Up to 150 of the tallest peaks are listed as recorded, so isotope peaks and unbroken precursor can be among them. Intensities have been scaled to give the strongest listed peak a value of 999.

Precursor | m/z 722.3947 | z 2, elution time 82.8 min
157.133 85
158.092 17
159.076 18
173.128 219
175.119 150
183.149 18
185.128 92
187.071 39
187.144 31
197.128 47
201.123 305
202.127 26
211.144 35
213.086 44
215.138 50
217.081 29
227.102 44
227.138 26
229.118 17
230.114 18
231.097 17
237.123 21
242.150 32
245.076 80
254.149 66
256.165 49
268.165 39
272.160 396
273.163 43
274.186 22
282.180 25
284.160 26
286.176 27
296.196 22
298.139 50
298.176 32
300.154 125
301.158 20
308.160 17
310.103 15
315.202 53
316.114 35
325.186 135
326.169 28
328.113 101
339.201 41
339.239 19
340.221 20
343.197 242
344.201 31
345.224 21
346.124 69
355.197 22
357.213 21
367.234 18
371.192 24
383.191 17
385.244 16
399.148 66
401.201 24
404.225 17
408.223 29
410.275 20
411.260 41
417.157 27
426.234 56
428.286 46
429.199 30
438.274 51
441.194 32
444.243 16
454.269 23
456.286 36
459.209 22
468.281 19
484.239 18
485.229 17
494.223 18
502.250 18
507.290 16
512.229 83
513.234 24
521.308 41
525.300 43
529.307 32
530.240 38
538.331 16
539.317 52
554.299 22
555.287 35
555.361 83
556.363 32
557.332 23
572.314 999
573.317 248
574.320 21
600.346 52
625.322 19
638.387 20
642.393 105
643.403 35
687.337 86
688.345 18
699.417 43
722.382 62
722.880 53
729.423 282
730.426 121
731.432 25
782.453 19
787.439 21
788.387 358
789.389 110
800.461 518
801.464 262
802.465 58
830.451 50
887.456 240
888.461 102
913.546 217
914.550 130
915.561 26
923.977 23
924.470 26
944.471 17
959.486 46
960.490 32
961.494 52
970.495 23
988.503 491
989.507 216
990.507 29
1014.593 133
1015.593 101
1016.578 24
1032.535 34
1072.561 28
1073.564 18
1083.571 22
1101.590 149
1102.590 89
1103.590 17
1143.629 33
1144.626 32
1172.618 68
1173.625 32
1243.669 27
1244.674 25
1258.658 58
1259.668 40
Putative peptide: SLAALTVTDPASAAR, 0.99
PTMs: none; Monoisotopic mass: 1442.7729 Da; Intensity explained: 53%; Bonds covered: 10 of 14; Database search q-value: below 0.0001; Observed mass: 1442.775 Da
Ion assignments: y6 (572.314) | y10 (988.503) | b3 (272.160) | y8 (788.387) | b2 (201.123) | y6 M+1 (573.317) | b4 (343.197) | y9 (887.456) | a2 (173.128) | y10 M+1 (989.507) | y1 (175.119) | y11 (1101.590) | b4-18 (325.186) | y8 M+1 (789.389) | y9 M+1 (888.461) | y11 M+1 (1102.590) | y7 (687.337) | y12 (1172.618) | b3-18 (254.149) | a4 (315.202) | b6-18 (539.317) | b5-18 (438.274) | int. LT (215.138) | int. LAA (256.165) | int. LT-18 (197.128) | int. DP (213.086) | b3 M+1 (273.163) | int. ALT-18 (268.165) | y6-17 (555.287) | y12 M+1 (1173.625) | b4 M+1 (344.201) | int. LT-28 (187.144) | y10 M+2 (990.507) | int. TD (217.081) | y13 (1243.669) | int. ALT (286.176) | b2 M+1 (202.127) | y13 M+1 (1244.674) | y10-18 (970.495) | b6 (557.332) | y11-18 (1083.571) | y6-18 (554.299) | int. AALT (357.213) | y6 M+2 (574.320) | b7-18 (638.387) | y7 M+1 (688.345) | int. ASA (230.114) | int. AS (159.076) | y11 M+2 (1103.590) | y1-17 (158.092) | y4 (404.225) | int. ALTV (385.244)
Apparently also in the isolation window: LADETIASSPLAVR/2 at m/z 721.89, with b2 (185.128) | y2 (274.186) | b3 (300.154) | y3 (345.224) | b4 (429.199) | y5 (555.361) | y6 (642.393) | y7 (729.423) | y8 (800.461) | y9 (913.546) | y10 (1014.593) | y11 (1143.629) | y12 (1258.658)

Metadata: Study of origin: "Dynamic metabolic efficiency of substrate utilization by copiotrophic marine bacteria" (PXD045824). The study covers Alteromonas macleodii and Ruegeria pomeroyi DSS-3. Experimental condition: strain: DSS-3; material: cells; medium: acetate. Digestion protease: trypsin. Mass spectrometer used: Orbitrap Fusion.